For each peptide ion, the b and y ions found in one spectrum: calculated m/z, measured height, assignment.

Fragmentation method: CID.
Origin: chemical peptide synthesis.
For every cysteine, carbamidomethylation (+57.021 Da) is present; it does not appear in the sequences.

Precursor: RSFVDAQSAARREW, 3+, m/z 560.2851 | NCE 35
mz 205.097 abund 19 [y(1)]
mz 244.140 abund 6 [b(2)]
mz 245.624 abund 1 [y(3)++]
mz 245.642 abund 1 [b(4)++]
mz 303.156 abund 4 [b(5)++]
mz 334.140 abund 1 [y(2)]
mz 338.674 abund 11 [b(6)++]
mz 359.193 abund 4 [y(5)++]
mz 391.209 abund 12 [b(3)]
mz 394.712 abund 16 [y(6)++]
mz 402.704 abund 1 [b(7)++]
mz 438.228 abund 14 [y(7)++]
mz 446.220 abund 13 [b(8)++]
mz 481.738 abund 8 [b(9)++]
mz 490.241 abund 42 [y(3)]
mz 490.277 abund 42 [b(4)]
mz 502.257 abund 3 [y(8)++]
mz 517.257 abund 11 [b(10)++]
mz 537.776 abund 999 [y(9)++]
mz 595.289 abund 37 [y(10)++]
mz 595.307 abund 37 [b(11)++]
mz 605.304 abund 430 [b(5)]
mz 644.823 abund 23 [y(11)++]
mz 646.342 abund 12 [y(4)]
mz 673.358 abund 20 [b(12)++]
mz 676.341 abund 40 [b(6)]
mz 717.379 abund 20 [y(5)]
mz 718.357 abund 49 [y(12)++]
mz 761.873 abund 143 [y(13)++]
mz 788.416 abund 4 [y(6)]
mz 804.400 abund 27 [b(7)]
mz 875.448 abund 3 [y(7)]
mz 891.432 abund 18 [b(8)]
mz 962.469 abund 2 [b(9)]
mz 1033.506 abund 3 [b(10)]
mz 1074.544 abund 1 [y(9)]
mz 1189.571 abund 1 [y(10)]
mz 1189.607 abund 1 [b(11)]

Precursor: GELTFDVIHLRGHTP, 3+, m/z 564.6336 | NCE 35
mz 187.071 abund 137 [b(2)]
mz 206.103 abund 1 [y(4)++]
mz 217.118 abund 17 [y(2)]
mz 284.154 abund 2 [y(5)++]
mz 300.155 abund 110 [b(3)]
mz 340.696 abund 10 [y(6)++]
mz 354.177 abund 2 [y(3)]
mz 401.203 abund 138 [b(4)]
mz 409.225 abund 54 [y(7)++]
mz 411.199 abund 5 [y(4)]
mz 465.767 abund 49 [y(8)++]
mz 506.759 abund 98 [b(9)++]
mz 515.301 abund 139 [y(9)++]
mz 548.271 abund 43 [b(5)]
mz 563.301 abund 1 [b(10)++]
mz 567.300 abund 7 [y(5)]
mz 572.815 abund 103 [y(10)++]
mz 641.351 abund 7 [b(11)++]
mz 646.349 abund 514 [y(11)++]
mz 663.298 abund 18 [b(6)]
mz 669.862 abund 1 [b(12)++]
mz 680.384 abund 14 [y(6)]
mz 696.873 abund 999 [y(12)++]
mz 738.391 abund 48 [b(13)++]
mz 753.415 abund 928 [y(13)++]
mz 762.367 abund 20 [b(7)]
mz 788.915 abund 324 [b(14)++]
mz 817.443 abund 10 [y(7)]
mz 875.451 abund 10 [b(8)]
mz 930.527 abund 4 [y(8)]
mz 1012.510 abund 7 [b(9)]
mz 1029.595 abund 2 [y(9)]
mz 1125.594 abund 1 [b(10)]
mz 1144.622 abund 1 [y(10)]
mz 1281.695 abund 1 [b(11)]
mz 1291.691 abund 1 [y(11)]
mz 1338.716 abund 1 [b(12)]

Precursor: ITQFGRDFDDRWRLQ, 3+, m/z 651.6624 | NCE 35
mz 215.139 abund 3 [b(2)]
mz 260.160 abund 10 [y(2)]
mz 301.674 abund 1 [y(4)++]
mz 343.198 abund 11 [b(3)]
mz 352.198 abund 1 [b(6)++]
mz 379.725 abund 372 [y(5)++]
mz 416.262 abund 19 [y(3)]
mz 437.238 abund 999 [y(6)++]
mz 483.246 abund 4 [b(8)++]
mz 490.266 abund 2 [b(4)]
mz 494.752 abund 7 [y(7)++]
mz 547.287 abund 1 [b(5)]
mz 568.286 abund 449 [y(8)++]
mz 598.273 abund 11 [b(10)++]
mz 602.341 abund 94 [y(4)]
mz 625.799 abund 22 [y(9)++]
mz 676.323 abund 24 [b(11)++]
mz 703.389 abund 12 [b(6)]
mz 732.361 abund 7 [y(11)++]
mz 758.442 abund 7 [y(5)]
mz 769.363 abund 5 [b(12)++]
mz 805.895 abund 4 [y(12)++]
mz 818.416 abund 251 [b(7)]
mz 847.413 abund 9 [b(13)++]
mz 869.924 abund 8 [y(13)++]
mz 873.469 abund 11 [y(6)]
mz 903.955 abund 26 [b(14)++]
mz 920.448 abund 6 [y(14)++]
mz 965.484 abund 5 [b(8)]
mz 988.496 abund 1 [y(7)]
mz 1080.511 abund 530 [b(9)]
mz 1135.564 abund 1 [y(8)]
mz 1195.538 abund 53 [b(10)]
mz 1250.591 abund 1 [y(9)]

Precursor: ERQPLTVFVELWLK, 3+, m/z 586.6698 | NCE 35
mz 223.642 abund 13 [y(3)++]
mz 256.135 abund 29 [b(4)++]
mz 260.197 abund 207 [y(2)]
mz 280.184 abund 6 [y(4)++]
mz 286.151 abund 21 [b(2)]
mz 312.677 abund 59 [b(5)++]
mz 363.201 abund 140 [b(6)++]
mz 394.239 abund 244 [y(6)++]
mz 412.735 abund 734 [b(7)++]
mz 414.210 abund 155 [b(3)]
mz 446.276 abund 487 [y(3)]
mz 467.773 abund 764 [y(7)++]
mz 486.269 abund 999 [b(8)++]
mz 511.262 abund 47 [b(4)]
mz 517.308 abund 409 [y(8)++]
mz 535.803 abund 433 [b(9)++]
mz 559.360 abund 855 [y(4)]
mz 567.832 abund 448 [y(9)++]
mz 600.325 abund 204 [b(10)++]
mz 624.346 abund 145 [b(5)]
mz 624.374 abund 145 [y(10)++]
mz 656.867 abund 568 [b(11)++]
mz 672.900 abund 26 [y(11)++]
mz 688.403 abund 710 [y(5)]
mz 725.394 abund 241 [b(6)]
mz 736.929 abund 41 [y(12)++]
mz 749.906 abund 217 [b(12)++]
mz 787.471 abund 734 [y(6)]
mz 806.448 abund 842 [b(13)++]
mz 814.980 abund 34 [y(13)++]
mz 824.462 abund 419 [b(7)]
mz 934.540 abund 813 [y(7)]
mz 971.531 abund 143 [b(8)]
mz 1033.608 abund 77 [y(8)]
mz 1070.599 abund 3 [b(9)]
mz 1134.656 abund 84 [y(9)]
mz 1199.642 abund 8 [b(10)]
mz 1312.726 abund 9 [b(11)]

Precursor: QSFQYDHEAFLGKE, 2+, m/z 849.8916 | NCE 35
mz 276.155 abund 65 [y(2)]
mz 333.177 abund 211 [y(3)]
mz 363.166 abund 28 [b(3)]
mz 397.208 abund 7 [y(7)++]
mz 446.261 abund 203 [y(4)]
mz 465.738 abund 11 [y(8)++]
mz 491.225 abund 23 [b(4)]
mz 518.212 abund 13 [b(8)++]
mz 523.251 abund 19 [y(9)++]
mz 593.329 abund 191 [y(5)]
mz 604.783 abund 49 [y(10)++]
mz 627.265 abund 30 [b(10)++]
mz 654.288 abund 41 [b(5)]
mz 664.366 abund 167 [y(6)]
mz 668.812 abund 45 [y(11)++]
mz 712.318 abund 197 [b(12)++]
mz 742.346 abund 209 [y(12)++]
mz 769.315 abund 79 [b(6)]
mz 776.365 abund 999 [b(13)++]
mz 793.409 abund 112 [y(7)]
mz 906.374 abund 37 [b(7)]
mz 930.468 abund 279 [y(8)]
mz 1035.417 abund 67 [b(8)]
mz 1045.495 abund 205 [y(9)]
mz 1106.454 abund 140 [b(9)]
mz 1208.558 abund 206 [y(10)]
mz 1253.522 abund 154 [b(10)]
mz 1336.617 abund 62 [y(11)]
mz 1366.606 abund 264 [b(11)]
mz 1423.628 abund 120 [b(12)]
mz 1483.685 abund 26 [y(12)]
mz 1551.723 abund 2 [b(13)]
mz 1570.717 abund 2 [y(13)]

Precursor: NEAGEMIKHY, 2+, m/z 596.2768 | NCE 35
mz 182.081 abund 45 [y(1)]
mz 244.093 abund 542 [b(2)]
mz 315.130 abund 363 [b(3)]
mz 319.140 abund 565 [y(2)]
mz 346.183 abund 5 [y(5)++]
mz 372.151 abund 52 [b(4)]
mz 410.705 abund 16 [y(6)++]
mz 437.210 abund 8 [b(8)++]
mz 439.215 abund 64 [y(7)++]
mz 447.235 abund 264 [y(3)]
mz 474.734 abund 999 [y(8)++]
mz 501.194 abund 112 [b(5)]
mz 505.740 abund 378 [b(9)++]
mz 539.255 abund 268 [y(9)++]
mz 560.319 abund 204 [y(4)]
mz 632.234 abund 71 [b(6)]
mz 691.360 abund 347 [y(5)]
mz 745.319 abund 152 [b(7)]
mz 820.402 abund 136 [y(6)]
mz 873.413 abund 69 [b(8)]
mz 877.424 abund 843 [y(7)]
mz 948.461 abund 944 [y(8)]
mz 1010.472 abund 32 [b(9)]
mz 1077.503 abund 7 [y(9)]

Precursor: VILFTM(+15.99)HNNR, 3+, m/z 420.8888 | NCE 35
mz 145.085 abund 1 [y(2)++]
mz 175.119 abund 3 [y(1)]
mz 202.106 abund 1 [y(3)++]
mz 213.160 abund 77 [b(2)]
mz 270.635 abund 1 [y(4)++]
mz 289.162 abund 1 [y(2)]
mz 326.244 abund 11 [b(3)]
mz 344.153 abund 3 [y(5)++]
mz 394.677 abund 12 [y(6)++]
mz 403.205 abund 12 [y(3)]
mz 429.731 abund 1 [b(7)++]
mz 468.211 abund 50 [y(7)++]
mz 473.312 abund 2 [b(4)]
mz 486.752 abund 1 [b(8)++]
mz 524.753 abund 999 [y(8)++]
mz 540.264 abund 1 [y(4)]
mz 543.774 abund 2 [b(9)++]
mz 574.360 abund 20 [b(5)]
mz 581.295 abund 53 [y(9)++]
mz 687.299 abund 1 [y(5)]
mz 721.395 abund 1 [b(6)]
mz 788.347 abund 1 [y(6)]
mz 858.454 abund 1 [b(7)]
mz 935.415 abund 1 [y(7)]

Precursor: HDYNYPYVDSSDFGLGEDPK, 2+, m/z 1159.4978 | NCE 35
mz 359.193 abund 8 [y(3)]
mz 416.156 abund 39 [b(3)]
mz 488.235 abund 6 [y(4)]
mz 530.199 abund 116 [b(4)]
mz 545.257 abund 64 [y(5)]
mz 576.264 abund 1 [y(11)++]
mz 633.778 abund 3 [y(12)++]
mz 658.341 abund 32 [y(6)]
mz 671.273 abund 1 [b(11)++]
mz 683.312 abund 2 [y(13)++]
mz 693.263 abund 561 [b(5)]
mz 715.362 abund 59 [y(7)]
mz 728.786 abund 3 [b(12)++]
mz 764.844 abund 14 [y(14)++]
mz 790.315 abund 21 [b(6)]
mz 802.320 abund 1 [b(13)++]
mz 813.370 abund 26 [y(15)++]
mz 862.430 abund 400 [y(8)]
mz 887.373 abund 5 [b(15)++]
mz 915.884 abund 16 [b(16)++]
mz 951.923 abund 2 [y(17)++]
mz 953.379 abund 93 [b(7)]
mz 977.457 abund 45 [y(9)]
mz 980.405 abund 4 [b(17)++]
mz 1052.447 abund 292 [b(8)]
mz 1064.490 abund 54 [y(10)]
mz 1151.521 abund 96 [y(11)]
mz 1167.474 abund 166 [b(9)]
mz 1254.506 abund 36 [b(10)]
mz 1266.548 abund 314 [y(12)]
mz 1341.538 abund 31 [b(11)]
mz 1365.617 abund 104 [y(13)]
mz 1456.565 abund 362 [b(12)]
mz 1528.680 abund 41 [y(14)]
mz 1603.634 abund 84 [b(13)]
mz 1625.733 abund 999 [y(15)]
mz 1660.655 abund 47 [b(14)]
mz 1773.739 abund 91 [b(15)]
mz 1788.796 abund 132 [y(16)]
mz 1830.761 abund 16 [b(16)]
mz 1902.839 abund 91 [y(17)]
mz 1959.803 abund 73 [b(17)]

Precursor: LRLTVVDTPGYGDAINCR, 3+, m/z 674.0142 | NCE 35
mz 225.100 abund 2 [y(3)++]
mz 270.192 abund 4 [b(2)]
mz 281.642 abund 2 [y(4)++]
mz 292.200 abund 1 [b(5)++]
mz 317.160 abund 4 [y(5)++]
mz 335.150 abund 29 [y(2)]
mz 341.734 abund 8 [b(6)++]
mz 374.674 abund 5 [y(6)++]
mz 383.277 abund 4 [b(3)]
mz 399.248 abund 8 [b(7)++]
mz 403.185 abund 20 [y(7)++]
mz 449.193 abund 322 [y(3)]
mz 484.716 abund 60 [y(8)++]
mz 498.298 abund 22 [b(9)++]
mz 513.227 abund 20 [y(9)++]
mz 526.809 abund 32 [b(10)++]
mz 561.753 abund 999 [y(10)++]
mz 562.277 abund 999 [y(4)]
mz 583.393 abund 62 [b(5)]
mz 608.340 abund 300 [b(11)++]
mz 612.277 abund 111 [y(11)++]
mz 633.314 abund 108 [y(5)]
mz 636.851 abund 117 [b(12)++]
mz 682.461 abund 55 [b(6)]
mz 694.364 abund 94 [b(13)++]
mz 719.325 abund 53 [y(13)++]
mz 729.883 abund 208 [b(14)++]
mz 748.341 abund 104 [y(6)]
mz 768.859 abund 27 [y(14)++]
mz 786.425 abund 254 [b(15)++]
mz 797.488 abund 61 [b(7)]
mz 805.362 abund 325 [y(7)]
mz 819.383 abund 14 [y(15)++]
mz 875.925 abund 11 [y(16)++]
mz 898.536 abund 345 [b(8)]
mz 923.462 abund 25 [b(17)++]
mz 953.976 abund 7 [y(17)++]
mz 968.425 abund 46 [y(8)]
mz 995.588 abund 1 [b(9)]
mz 1025.447 abund 62 [y(9)]
mz 1052.610 abund 31 [b(10)]
mz 1122.500 abund 69 [y(10)]
mz 1215.673 abund 11 [b(11)]
mz 1223.547 abund 3 [y(11)]
mz 1272.695 abund 4 [b(12)]
mz 1338.574 abund 1 [y(12)]
mz 1387.722 abund 1 [b(13)]
mz 1458.759 abund 3 [b(14)]

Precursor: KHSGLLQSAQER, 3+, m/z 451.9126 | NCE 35
mz 175.119 abund 46 [y(1)]
mz 177.100 abund 15 [b(3)++]
mz 216.614 abund 10 [y(3)++]
mz 252.132 abund 20 [y(4)++]
mz 262.153 abund 15 [b(5)++]
mz 266.161 abund 89 [b(2)]
mz 295.648 abund 109 [y(5)++]
mz 304.162 abund 113 [y(2)]
mz 318.695 abund 319 [b(6)++]
mz 353.193 abund 47 [b(3)]
mz 359.678 abund 248 [y(6)++]
mz 382.724 abund 591 [b(7)++]
mz 410.215 abund 13 [b(4)]
mz 416.220 abund 104 [y(7)++]
mz 426.240 abund 194 [b(8)++]
mz 432.220 abund 346 [y(3)]
mz 461.759 abund 124 [b(9)++]
mz 472.762 abund 9 [y(8)++]
mz 501.272 abund 40 [y(9)++]
mz 503.257 abund 287 [y(4)]
mz 523.299 abund 89 [b(5)]
mz 544.788 abund 286 [y(10)++]
mz 590.289 abund 999 [y(5)]
mz 590.309 abund 999 [b(11)++]
mz 613.318 abund 57 [y(11)++]
mz 636.383 abund 185 [b(6)]
mz 718.348 abund 200 [y(6)]
mz 764.441 abund 75 [b(7)]
mz 831.432 abund 11 [y(7)]
mz 851.473 abund 11 [b(8)]
mz 922.510 abund 5 [b(9)]
mz 1001.537 abund 1 [y(9)]

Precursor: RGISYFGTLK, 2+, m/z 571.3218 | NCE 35
mz 214.130 abund 9 [b(2)]
mz 260.197 abund 179 [y(2)]
mz 283.171 abund 11 [y(5)++]
mz 289.158 abund 10 [b(5)++]
mz 327.214 abund 28 [b(3)]
mz 361.245 abund 61 [y(3)]
mz 362.692 abund 33 [b(6)++]
mz 391.203 abund 27 [b(7)++]
mz 408.219 abund 2 [y(7)++]
mz 414.246 abund 50 [b(4)]
mz 441.727 abund 77 [b(8)++]
mz 493.271 abund 9 [y(9)++]
mz 498.269 abund 19 [b(9)++]
mz 565.334 abund 59 [y(5)]
mz 577.309 abund 220 [b(5)]
mz 724.378 abund 380 [b(6)]
mz 728.398 abund 47 [y(6)]
mz 781.399 abund 340 [b(7)]
mz 815.430 abund 53 [y(7)]
mz 882.447 abund 934 [b(8)]
mz 928.514 abund 22 [y(8)]
mz 985.535 abund 143 [y(9)]
mz 995.531 abund 999 [b(9)]

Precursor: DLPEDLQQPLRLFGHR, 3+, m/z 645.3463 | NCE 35
mz 229.118 abund 42 [b(2)]
mz 312.178 abund 7 [y(2)]
mz 315.180 abund 2 [y(5)++]
mz 326.171 abund 4 [b(3)]
mz 369.199 abund 14 [y(3)]
mz 393.230 abund 10 [y(6)++]
mz 449.772 abund 5 [y(7)++]
mz 455.214 abund 10 [b(4)]
mz 498.299 abund 79 [y(8)++]
mz 516.268 abund 22 [y(4)]
mz 562.328 abund 55 [y(9)++]
mz 626.357 abund 178 [y(10)++]
mz 629.352 abund 38 [y(5)]
mz 653.344 abund 7 [b(11)++]
mz 682.899 abund 85 [y(11)++]
mz 683.325 abund 85 [b(6)]
mz 740.413 abund 86 [y(12)++]
mz 783.420 abund 9 [b(13)++]
mz 785.453 abund 3 [y(6)]
mz 804.934 abund 100 [y(13)++]
mz 811.383 abund 16 [b(7)]
mz 811.930 abund 7 [b(14)++]
mz 853.460 abund 999 [y(14)++]
mz 880.460 abund 7 [b(15)++]
mz 898.537 abund 4 [y(7)]
mz 910.002 abund 5 [y(15)++]
mz 939.442 abund 22 [b(8)]
mz 995.590 abund 1 [y(8)]
mz 1036.495 abund 2 [b(9)]
mz 1123.648 abund 1 [y(9)]
mz 1149.579 abund 2 [b(10)]

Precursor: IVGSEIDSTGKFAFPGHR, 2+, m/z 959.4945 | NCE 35
mz 270.181 abund 11 [b(3)]
mz 312.178 abund 47 [y(2)]
mz 357.213 abund 87 [b(4)]
mz 369.199 abund 44 [y(3)]
mz 466.252 abund 847 [y(4)]
mz 486.256 abund 94 [b(5)]
mz 544.285 abund 56 [b(11)++]
mz 559.299 abund 87 [y(10)++]
mz 599.340 abund 166 [b(6)]
mz 602.815 abund 105 [y(11)++]
mz 613.320 abund 453 [y(5)]
mz 653.338 abund 72 [b(13)++]
mz 660.328 abund 102 [y(12)++]
mz 684.358 abund 464 [y(6)]
mz 714.367 abund 377 [b(7)]
mz 716.870 abund 160 [y(13)++]
mz 726.872 abund 42 [b(14)++]
mz 775.398 abund 119 [b(15)++]
mz 781.392 abund 216 [y(14)++]
mz 801.399 abund 172 [b(8)]
mz 824.908 abund 160 [y(15)++]
mz 831.426 abund 999 [y(7)]
mz 853.418 abund 867 [y(16)++]
mz 872.439 abund 182 [b(17)++]
mz 902.447 abund 349 [b(9)]
mz 902.952 abund 349 [y(17)++]
mz 959.468 abund 25 [b(10)]
mz 959.521 abund 25 [y(8)]
mz 1016.542 abund 557 [y(9)]
mz 1087.563 abund 145 [b(11)]
mz 1117.590 abund 290 [y(10)]
mz 1204.622 abund 931 [y(11)]
mz 1234.631 abund 286 [b(12)]
mz 1305.668 abund 277 [b(13)]
mz 1319.649 abund 670 [y(12)]
mz 1432.733 abund 229 [y(13)]
mz 1452.737 abund 597 [b(14)]
mz 1549.790 abund 18 [b(15)]
mz 1561.776 abund 69 [y(14)]
mz 1606.811 abund 29 [b(16)]
mz 1648.808 abund 14 [y(15)]
mz 1705.829 abund 110 [y(16)]
mz 1743.870 abund 275 [b(17)]

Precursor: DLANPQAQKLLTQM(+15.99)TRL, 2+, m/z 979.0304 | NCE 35
mz 288.203 abund 10 [y(2)]
mz 300.155 abund 12 [b(3)]
mz 389.251 abund 39 [y(3)]
mz 414.198 abund 45 [b(4)]
mz 496.284 abund 6 [y(8)++]
mz 511.251 abund 12 [b(5)]
mz 536.286 abund 75 [y(4)]
mz 540.296 abund 26 [b(10)++]
mz 560.331 abund 6 [y(9)++]
mz 624.361 abund 4 [y(10)++]
mz 639.310 abund 21 [b(6)]
mz 647.362 abund 21 [b(12)++]
mz 659.879 abund 32 [y(11)++]
mz 664.345 abund 146 [y(5)]
mz 710.347 abund 115 [b(7)]
mz 711.391 abund 22 [b(13)++]
mz 723.909 abund 56 [y(12)++]
mz 765.392 abund 462 [y(6)]
mz 772.435 abund 999 [y(13)++]
mz 829.456 abund 435 [y(14)++]
mz 835.433 abund 14 [b(15)++]
mz 838.405 abund 113 [b(8)]
mz 864.975 abund 373 [y(15)++]
mz 878.476 abund 436 [y(7)]
mz 913.483 abund 300 [b(16)++]
mz 921.517 abund 868 [y(16)++]
mz 966.500 abund 43 [b(9)]
mz 991.560 abund 250 [y(8)]
mz 1079.584 abund 241 [b(10)]
mz 1119.655 abund 225 [y(9)]
mz 1192.668 abund 224 [b(11)]
mz 1247.714 abund 256 [y(10)]
mz 1293.716 abund 64 [b(12)]
mz 1318.751 abund 192 [y(11)]
mz 1421.775 abund 40 [b(13)]
mz 1446.810 abund 38 [y(12)]
mz 1543.862 abund 214 [y(13)]
mz 1568.810 abund 12 [b(14)]
mz 1657.905 abund 24 [y(14)]
mz 1669.858 abund 8 [b(15)]
mz 1728.943 abund 8 [y(15)]